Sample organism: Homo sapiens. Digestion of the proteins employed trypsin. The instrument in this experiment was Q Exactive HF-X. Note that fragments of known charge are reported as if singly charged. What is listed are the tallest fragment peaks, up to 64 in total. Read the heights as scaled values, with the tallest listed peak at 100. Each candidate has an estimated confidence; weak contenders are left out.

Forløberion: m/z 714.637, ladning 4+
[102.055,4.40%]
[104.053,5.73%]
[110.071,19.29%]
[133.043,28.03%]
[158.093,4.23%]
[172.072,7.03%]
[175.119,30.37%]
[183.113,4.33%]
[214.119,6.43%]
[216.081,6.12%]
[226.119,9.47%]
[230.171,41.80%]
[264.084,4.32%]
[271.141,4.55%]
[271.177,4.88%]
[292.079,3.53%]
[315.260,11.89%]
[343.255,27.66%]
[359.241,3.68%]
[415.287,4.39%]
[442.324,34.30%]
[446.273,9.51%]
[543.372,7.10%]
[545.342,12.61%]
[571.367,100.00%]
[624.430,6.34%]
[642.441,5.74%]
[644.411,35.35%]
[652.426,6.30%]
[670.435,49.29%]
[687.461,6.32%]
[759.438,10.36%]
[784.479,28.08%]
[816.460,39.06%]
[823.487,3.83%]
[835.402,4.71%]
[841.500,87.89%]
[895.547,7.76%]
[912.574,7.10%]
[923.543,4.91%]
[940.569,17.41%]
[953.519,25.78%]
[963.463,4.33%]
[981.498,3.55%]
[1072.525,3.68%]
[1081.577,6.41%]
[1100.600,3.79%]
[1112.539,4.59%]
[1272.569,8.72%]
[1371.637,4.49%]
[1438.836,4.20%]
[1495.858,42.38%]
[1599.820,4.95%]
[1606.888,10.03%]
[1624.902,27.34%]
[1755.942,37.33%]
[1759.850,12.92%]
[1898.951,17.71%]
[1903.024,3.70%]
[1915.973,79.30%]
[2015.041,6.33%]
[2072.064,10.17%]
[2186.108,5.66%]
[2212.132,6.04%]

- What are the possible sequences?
  [TMT6plex]-IVEVNGVC[Carbamidomethyl]MEGK[TMT6plex]QHGDVVSAIR 99%

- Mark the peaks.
  102.055 → immonium E
104.053 → immonium M
110.071 → immonium H
133.043 → immonium C(cam)
158.093 → y1-NH3+
172.072 → internal NG
175.119 → y1+
214.119 → internal VN
230.171 → intact tag
264.084 → internal C[Carbamidomethyl]M-CO
271.141 → internal VNG
271.177 → y2-NH3+
292.079 → internal C[Carbamidomethyl]M
315.260 → a1+
343.255 → b1+
359.241 → y3+
415.287 → internal GK[TMT6plex]
442.324 → b2+
446.273 → y4+
543.372 → a3+
545.342 → y5+
571.367 → b3+
642.441 → a4+
644.411 → y6+
652.426 → b4-H2O+
670.435 → b4+
759.438 → y7+
784.479 → b5+
816.460 → y8+
823.487 → b6-H2O+
841.500 → b6+
912.574 → a7+
923.543 → b7-NH3+
940.569 → b7+
953.519 → y9+
1081.577 → y10+
1100.600 → b8+
1438.836 → y11+
1495.858 → y12+
1606.888 → y13-H2O+
1624.902 → y13+
1755.942 → y14+
1898.951 → y15-NH3+
1903.024 → b13+
1915.973 → y15+
2015.041 → y16+
2072.064 → y17+
2186.108 → y18+
2212.132 → b16+

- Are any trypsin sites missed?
  1; cleavage was missed after K12.